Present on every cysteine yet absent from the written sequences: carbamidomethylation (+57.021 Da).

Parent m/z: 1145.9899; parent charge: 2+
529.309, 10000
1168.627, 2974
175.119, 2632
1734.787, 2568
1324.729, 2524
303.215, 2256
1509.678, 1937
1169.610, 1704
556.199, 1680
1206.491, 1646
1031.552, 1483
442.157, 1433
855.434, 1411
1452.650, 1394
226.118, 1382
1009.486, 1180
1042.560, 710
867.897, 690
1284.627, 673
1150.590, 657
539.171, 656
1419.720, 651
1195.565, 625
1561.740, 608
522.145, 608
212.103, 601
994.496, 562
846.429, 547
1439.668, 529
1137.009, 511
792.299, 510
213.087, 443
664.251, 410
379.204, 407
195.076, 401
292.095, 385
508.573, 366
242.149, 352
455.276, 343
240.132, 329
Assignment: NPDNDPQGPWCYTTDPEKR picked at isotope +1 (45%) or NPDN(deam)DPQGPWCYTTDPEKR (35%) or N(deam)PDNDPQGPWCYTTDPEKR (5%)
Protein: Plasminogen (PLG, P00747) | Position in protein: 154-172
Peak identities, assuming the first:
529.309, 10000 y4
1168.627, 2974 ?
175.119, 2632 y1
1734.787, 2568 y14
1324.729, 2524 ?
303.215, 2256 y2
1509.678, 1937 y12
1169.610, 1704 ?
556.199, 1680 b5
1206.491, 1646 ?
1031.552, 1483 ?
442.157, 1433 PDND internal
855.434, 1411 ?
1452.650, 1394 y11
226.118, 1382 PQ internal
1009.486, 1180 y8
1042.560, 710 ?
867.897, 690 y14++
1284.627, 673 ?
1150.590, 657 ?
539.171, 656 b5-NH3
1419.720, 651 ?
1195.565, 625 ?
1561.740, 608 ?
522.145, 608 ?
212.103, 601 b2
994.496, 562 ?
846.429, 547 y7
1439.668, 529 ?
1137.009, 511 ?
792.299, 510 ?
213.087, 443 PD internal
664.251, 410 ?
379.204, 407 ?
195.076, 401 b2-NH3
292.095, 385 ?
508.573, 366 ?
242.149, 352 ?
455.276, 343 ?
240.132, 329 ?

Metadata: Taxon: Homo sapiens. The sample: material: colon mucosa biopsy; clinical group: rheumatoid arthritis, gastrointestinal healthy; method: label-free LC-MS/MS, Q Exactive Plus, positive DDA. Protein cleavage by trypsin. The method of fragmentation was HCD.